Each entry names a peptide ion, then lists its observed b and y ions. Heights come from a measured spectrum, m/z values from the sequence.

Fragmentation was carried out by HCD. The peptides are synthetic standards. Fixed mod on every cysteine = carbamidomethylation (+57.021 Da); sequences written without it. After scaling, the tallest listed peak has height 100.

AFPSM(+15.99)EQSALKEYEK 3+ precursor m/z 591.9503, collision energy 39
147.113 100 y1
219.113 21 b2
276.155 22 y2
439.219 39 y3
440.742 4 y7 2+
484.258 6 y8 2+
548.288 6 y9 2+
568.261 59 y4
612.809 11 y10 2+
686.327 15 y11 2+
696.356 60 y5
729.843 24 y12 2+
778.369 12 y13 2+
809.440 28 y6
880.477 26 y7
967.509 44 y8
1095.568 12 y9
1224.611 16 y10

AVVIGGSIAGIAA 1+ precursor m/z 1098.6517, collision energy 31
171.113 19 b2
270.181 100 b3
383.265 26 b4
440.287 24 b5
497.308 15 b6
584.340 51 b7
697.424 10 b8
768.461 21 b9
825.483 37 b10

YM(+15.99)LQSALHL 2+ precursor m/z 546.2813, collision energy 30
132.102 24 y1
269.161 57 y2
311.106 54 b2
382.245 8 y3
391.232 4 y7 2+
424.190 11 b3
453.282 6 y4
464.750 9 y8 2+
480.734 4 b8 2+
540.314 32 y5
552.249 3 b4
668.373 21 y6
710.318 3 b6
781.457 100 y7
928.492 11 y8

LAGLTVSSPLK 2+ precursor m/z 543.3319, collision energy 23
147.113 4 y1
185.128 50 b2
242.150 29 b3
355.234 25 b4
357.250 7 y3
366.219 2 y7 2+
444.282 11 y4
451.271 2 y9 2+
456.282 8 b5
486.790 4 y10 2+
531.314 25 y5
555.350 5 b6
630.382 30 y6
642.382 3 b7
729.414 1 b8
731.430 97 y7
844.514 9 y8
901.535 100 y9
939.551 1 b10
972.572 23 y10

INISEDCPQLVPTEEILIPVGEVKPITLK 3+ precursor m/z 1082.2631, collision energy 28
147.113 1 y1
228.134 28 b2
260.197 1 y2
341.218 7 b3
361.245 2 y3
428.250 3 b4
492.808 2 y9 2+
557.293 2 b5
571.381 13 y5
590.869 39 y11 2+
647.411 8 y12 2+
672.320 5 b6
699.476 5 y6
798.545 3 y7
832.351 10 b7
927.587 2 y8
929.403 5 b8
984.609 9 y9
988.588 19 y18 2+
1038.122 6 y19 2+
1057.462 4 b9
1083.677 2 y10
1094.664 3 y20 2+
1170.546 9 b10
1180.730 100 y11
1207.219 14 y22 2+
1269.614 32 b11
1293.814 12 y12
1344.748 1 y24 2+
1406.898 8 y13
1452.786 2 y26 2+
1519.982 2 y14
1725.800 2 b15
1838.884 2 b16
1976.168 9 y18

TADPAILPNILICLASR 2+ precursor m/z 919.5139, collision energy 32
173.092 2 b2
288.119 7 b3
333.188 2 y3
456.209 9 b5
569.293 16 b6
578.829 2 y10 2+
682.377 9 b7
719.387 6 y6
832.471 7 y7
1059.598 2 y9
1156.651 100 y10
1269.735 42 y11
1382.819 8 y12
1453.856 2 y13
1550.909 3 y14

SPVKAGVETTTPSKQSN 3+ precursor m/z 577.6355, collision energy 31
133.061 17 y1
185.092 18 b2
220.093 4 y2
284.160 5 b3
330.669 39 y6 2+
348.151 3 y3
381.193 10 y7 2+
384.716 5 b8 2+
435.240 10 b9 2+
476.246 6 y4
483.293 6 b5
563.278 8 y5
639.382 4 b7
660.331 100 y6
756.407 6 b15 2+
761.379 24 y7
768.425 14 b8
799.923 4 b16 2+
862.427 4 y8
869.473 11 b9
970.520 6 b10
1071.568 5 b11

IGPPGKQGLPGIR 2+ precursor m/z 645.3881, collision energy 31
171.113 1 b2
175.119 4 y1
268.166 2 b3
442.277 8 y4
511.809 10 y10 2+
560.335 100 y11 2+
588.846 32 y12 2+
612.383 6 y6
678.393 2 b7
735.415 1 b8
740.441 8 y7
848.499 2 b9
868.536 2 y8
925.558 5 y9
1022.611 20 y10
1119.663 1 y11

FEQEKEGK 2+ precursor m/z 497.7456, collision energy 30
147.113 33 y1
204.134 41 y2
277.118 56 b2
333.177 13 y3
359.690 12 y6 2+
405.177 12 b3
424.211 29 y7 2+
461.272 19 y4
534.219 6 b4
590.314 34 y5
718.373 100 y6
791.357 11 b6
847.416 42 y7
848.378 11 b7

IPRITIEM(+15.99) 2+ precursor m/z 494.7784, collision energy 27
166.053 83 y1
211.144 2 b2
291.192 2 b5 2+
295.096 23 y2
367.245 5 b3
408.180 5 y3
412.255 6 b7 2+
438.236 21 y7 2+
480.329 5 b4
509.228 2 y4
581.377 25 b5
622.312 1 y5
694.461 68 b6
778.413 8 y6
823.504 100 b7
875.466 48 y7

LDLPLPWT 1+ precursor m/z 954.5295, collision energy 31
229.118 7 b2
306.145 17 y2
342.202 10 b3
403.198 100 y3
439.255 38 b4
516.282 4 y4
552.339 6 b5
613.334 12 y5
726.419 4 y6

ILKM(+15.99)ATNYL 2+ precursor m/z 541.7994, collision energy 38
132.102 100 y1
227.175 58 b2
295.165 93 y2
355.270 21 b3
394.720 6 b7 2+
502.306 28 b4
573.343 24 b5
674.391 28 b6
788.433 64 b7
856.423 29 y7
951.497 7 b8
969.507 13 y8